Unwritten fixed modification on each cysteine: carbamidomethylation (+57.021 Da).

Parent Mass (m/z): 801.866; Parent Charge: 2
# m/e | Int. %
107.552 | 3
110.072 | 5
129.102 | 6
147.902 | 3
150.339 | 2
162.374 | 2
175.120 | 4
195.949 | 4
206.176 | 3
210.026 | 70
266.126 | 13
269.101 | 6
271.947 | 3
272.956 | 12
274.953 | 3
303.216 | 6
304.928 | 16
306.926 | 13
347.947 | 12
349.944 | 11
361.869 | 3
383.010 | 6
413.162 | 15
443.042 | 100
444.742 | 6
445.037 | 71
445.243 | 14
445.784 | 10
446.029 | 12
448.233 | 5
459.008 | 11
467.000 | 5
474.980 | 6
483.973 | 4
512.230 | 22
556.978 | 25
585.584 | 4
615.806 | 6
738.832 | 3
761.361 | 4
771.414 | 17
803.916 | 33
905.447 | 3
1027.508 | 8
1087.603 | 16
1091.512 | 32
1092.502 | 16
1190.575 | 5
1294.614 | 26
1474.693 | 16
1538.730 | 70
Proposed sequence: AGHM(+15.99)VPSDQGEM(+15.99)ALK
Confidence in the match: 0.90
Modifications: oxidation on M4 and oxidation on M12
Calculated mass: 1601.7178 Da
Intensity explained: 14%
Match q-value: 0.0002
Protein: Retinoid-inducible serine carboxypeptidase (Scpep1, Q920A5)
Protein positions: 429-443
Protein's organism: Mus musculus
Precursor neutral mass: 1601.717 Da
Residues the ladder does not order: A1-H3, P6-K15
Ion assignments:
- immonium H, 110.072
- y_1-H2O, 129.102
- b_3, 266.126
- b_4, 413.162
- b_5-CH4SO, 448.233
- b_5, 512.230
- y_10-CH4SO, 1027.508
- y_10, 1091.512
- y_11, 1190.575

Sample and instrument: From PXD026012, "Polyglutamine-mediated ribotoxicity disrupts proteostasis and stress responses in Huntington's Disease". Species listed for the study: Homo sapiens and Mus musculus. Experimental condition: method: HCD, Orbitrap MS/MS peak list (MaxQuant). Digestion of the proteins employed trypsin. Note that fragments of known charge are reported as if singly charged.